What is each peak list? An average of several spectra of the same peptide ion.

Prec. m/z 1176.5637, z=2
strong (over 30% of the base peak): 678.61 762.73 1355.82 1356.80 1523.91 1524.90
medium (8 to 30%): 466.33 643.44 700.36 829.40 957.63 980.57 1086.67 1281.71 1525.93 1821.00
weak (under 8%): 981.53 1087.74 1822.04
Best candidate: ADEESPAEPAPTAEGEGAVATKPK
Assignment confidence: fairly high
Not ruled out: n/a
PTMs: none
Elemental formula: C99H158N26O40
Bond coverage: 7 of 23
Residues whose order the peaks leave open: A1-S5, P6-A7, P9-A10, P11-A13, G15-A18, V19-K24
Marked peaks: y6 (643.44), y14 2+ (678.61), b7 (700.36), y16 2+ (762.73), b8 (829.40), y10 (957.63), y11 (1086.67), y11 isotope (1087.74), y14 (1355.82), y14 isotope (1356.80), y16 (1523.91), y16 isotope (1524.90), y19 (1821.00), y19 isotope (1822.04)

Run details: Organism of origin: Zea mays. The technique used to fragment the peptides was HCD. Fragment masses are of low resolution, good to about 0.5 m/z.